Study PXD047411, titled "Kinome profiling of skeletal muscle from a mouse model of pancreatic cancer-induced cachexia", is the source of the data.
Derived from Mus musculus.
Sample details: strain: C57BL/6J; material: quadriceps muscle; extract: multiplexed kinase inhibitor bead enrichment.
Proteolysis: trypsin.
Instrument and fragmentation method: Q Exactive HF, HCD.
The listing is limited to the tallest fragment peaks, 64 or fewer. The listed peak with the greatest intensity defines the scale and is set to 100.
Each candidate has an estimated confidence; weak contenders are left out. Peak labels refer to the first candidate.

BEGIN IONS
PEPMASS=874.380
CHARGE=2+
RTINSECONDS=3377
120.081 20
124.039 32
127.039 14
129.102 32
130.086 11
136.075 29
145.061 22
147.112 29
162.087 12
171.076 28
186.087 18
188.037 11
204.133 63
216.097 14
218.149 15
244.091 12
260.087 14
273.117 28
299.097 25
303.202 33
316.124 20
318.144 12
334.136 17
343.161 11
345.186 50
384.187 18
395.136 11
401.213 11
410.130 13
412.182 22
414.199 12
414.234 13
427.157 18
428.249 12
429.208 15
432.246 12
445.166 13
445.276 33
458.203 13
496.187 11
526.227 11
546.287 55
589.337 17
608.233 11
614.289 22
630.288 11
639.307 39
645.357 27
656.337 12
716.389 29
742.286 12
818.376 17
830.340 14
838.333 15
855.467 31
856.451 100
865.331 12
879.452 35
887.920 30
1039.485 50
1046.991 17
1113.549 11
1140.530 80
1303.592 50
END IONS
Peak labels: y1-H2O (129.10) | y1-NH3 (130.09) | immonium Y (136.08) | a2 (145.06) | y1 (147.11) | GQ internal (186.09) | y2 (204.13) | NE-CO internal (216.10) | NE internal (244.09) | b3 (260.09) | SGQ internal (273.12) | b4-H2O (299.10) | y3 (303.20) | VNE internal (343.16) | C[Carbamidomethyl]YA internal (395.14) | AVNE internal (414.20) | y4-H2O (414.23) | b5-H2O (427.16) | y4 (432.25) | b5 (445.17) | TC[Carbamidomethyl]YA internal (496.19) | y5 (546.29) | b6 (608.23) | y6 (645.36) | y7 (716.39) | y8 (879.45) | y9 (1039.49) | y10 (1140.53) | y11 (1303.59)
Assignment: GDSGQYTC[Carbamidomethyl]YAVNEVGK
Assignment confidence: 99%
Mods: carbamidomethylation on C8
Molecular formula: C73H110N20O28S
Theoretical neutral mass: 1746.7519 Da
Bonds covered: 12 of 15
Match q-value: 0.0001
Species: Mus musculus
Residues whose order the peaks leave open: G1-S3, G4-Q5